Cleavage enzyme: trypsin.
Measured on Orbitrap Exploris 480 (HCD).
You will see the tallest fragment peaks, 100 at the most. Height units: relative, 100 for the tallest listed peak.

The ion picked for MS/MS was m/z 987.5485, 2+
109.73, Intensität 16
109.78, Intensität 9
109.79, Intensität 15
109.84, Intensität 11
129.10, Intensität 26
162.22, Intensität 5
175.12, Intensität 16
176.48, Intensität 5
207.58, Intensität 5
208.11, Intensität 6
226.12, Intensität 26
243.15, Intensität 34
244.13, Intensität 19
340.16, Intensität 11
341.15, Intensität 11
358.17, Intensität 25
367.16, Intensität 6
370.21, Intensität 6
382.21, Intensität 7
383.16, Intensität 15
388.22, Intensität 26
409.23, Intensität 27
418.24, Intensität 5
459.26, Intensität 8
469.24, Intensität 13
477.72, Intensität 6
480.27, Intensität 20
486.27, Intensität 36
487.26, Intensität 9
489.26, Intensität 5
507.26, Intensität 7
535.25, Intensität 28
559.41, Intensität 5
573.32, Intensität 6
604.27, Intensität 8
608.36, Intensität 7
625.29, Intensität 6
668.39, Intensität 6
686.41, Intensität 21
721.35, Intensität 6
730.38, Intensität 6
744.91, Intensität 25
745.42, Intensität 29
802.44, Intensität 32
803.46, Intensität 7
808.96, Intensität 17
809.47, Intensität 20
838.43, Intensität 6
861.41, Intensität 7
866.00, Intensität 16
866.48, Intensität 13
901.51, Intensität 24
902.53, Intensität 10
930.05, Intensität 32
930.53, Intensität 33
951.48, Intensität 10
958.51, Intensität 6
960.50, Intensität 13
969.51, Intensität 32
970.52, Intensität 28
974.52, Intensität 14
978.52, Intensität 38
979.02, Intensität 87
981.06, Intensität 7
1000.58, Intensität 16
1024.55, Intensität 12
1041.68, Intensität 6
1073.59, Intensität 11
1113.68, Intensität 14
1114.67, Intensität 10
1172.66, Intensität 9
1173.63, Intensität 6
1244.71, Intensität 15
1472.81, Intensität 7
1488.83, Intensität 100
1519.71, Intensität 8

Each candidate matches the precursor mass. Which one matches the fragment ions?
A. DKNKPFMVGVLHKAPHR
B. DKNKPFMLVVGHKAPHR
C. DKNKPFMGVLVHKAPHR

Best fit: B

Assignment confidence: 99%
Assigned peaks:
175.12	y(1)
226.12	b(2)-H2O
243.15	int. KN
244.13	b(2)
340.16	b(3)-H2O
341.15	b(3)-NH3
358.17	b(3)
409.23	y(3)
469.24	b(4)-NH3
480.27	y(4)
486.27	b(4)
487.26	int. NKPF
489.26	int. PFML
608.36	y(5)
730.38	b(6)
744.91	y(13)^2
745.42	y(6)
802.44	y(7)
808.96	y(14)^2
809.47	y(14)^2 M+1
866.00	y(15)^2
901.51	y(8)
930.05	y(16)^2
974.52	b(8)
979.02	precursor-NH3^2
1000.58	y(9)
1073.59	b(9)
1113.68	y(10)
1172.66	b(10)
1244.71	y(11)
1488.83	y(13)